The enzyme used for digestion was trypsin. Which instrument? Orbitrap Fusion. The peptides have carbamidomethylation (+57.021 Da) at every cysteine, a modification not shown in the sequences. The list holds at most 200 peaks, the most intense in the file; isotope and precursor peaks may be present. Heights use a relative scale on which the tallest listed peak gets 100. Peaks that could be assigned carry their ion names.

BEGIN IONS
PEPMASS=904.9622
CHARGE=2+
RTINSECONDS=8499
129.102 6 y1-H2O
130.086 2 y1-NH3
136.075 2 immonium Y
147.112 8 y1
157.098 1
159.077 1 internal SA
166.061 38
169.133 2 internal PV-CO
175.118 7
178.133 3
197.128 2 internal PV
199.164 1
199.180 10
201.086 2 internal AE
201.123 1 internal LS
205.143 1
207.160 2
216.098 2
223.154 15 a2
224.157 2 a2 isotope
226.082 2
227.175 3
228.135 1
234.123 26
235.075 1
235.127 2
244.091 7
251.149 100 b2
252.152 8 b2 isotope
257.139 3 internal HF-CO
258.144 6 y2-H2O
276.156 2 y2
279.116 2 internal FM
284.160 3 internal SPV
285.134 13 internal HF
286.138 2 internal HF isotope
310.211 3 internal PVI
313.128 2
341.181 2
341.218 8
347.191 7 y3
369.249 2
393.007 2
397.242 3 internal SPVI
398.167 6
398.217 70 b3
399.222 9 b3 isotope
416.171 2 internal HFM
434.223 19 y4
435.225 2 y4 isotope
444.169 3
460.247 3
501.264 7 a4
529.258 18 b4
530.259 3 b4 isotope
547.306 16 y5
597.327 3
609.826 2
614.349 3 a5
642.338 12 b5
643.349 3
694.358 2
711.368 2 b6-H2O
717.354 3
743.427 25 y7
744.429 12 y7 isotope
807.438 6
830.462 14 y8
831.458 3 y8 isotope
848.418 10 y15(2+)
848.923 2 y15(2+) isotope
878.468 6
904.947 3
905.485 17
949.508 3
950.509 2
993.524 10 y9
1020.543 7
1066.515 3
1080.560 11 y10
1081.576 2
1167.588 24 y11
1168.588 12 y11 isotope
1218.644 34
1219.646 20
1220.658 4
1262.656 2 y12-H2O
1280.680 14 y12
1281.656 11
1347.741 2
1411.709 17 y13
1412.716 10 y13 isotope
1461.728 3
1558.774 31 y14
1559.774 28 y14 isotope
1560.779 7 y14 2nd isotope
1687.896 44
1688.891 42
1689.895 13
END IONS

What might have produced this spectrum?
IHFMLSSYSPVISAEK - 0.99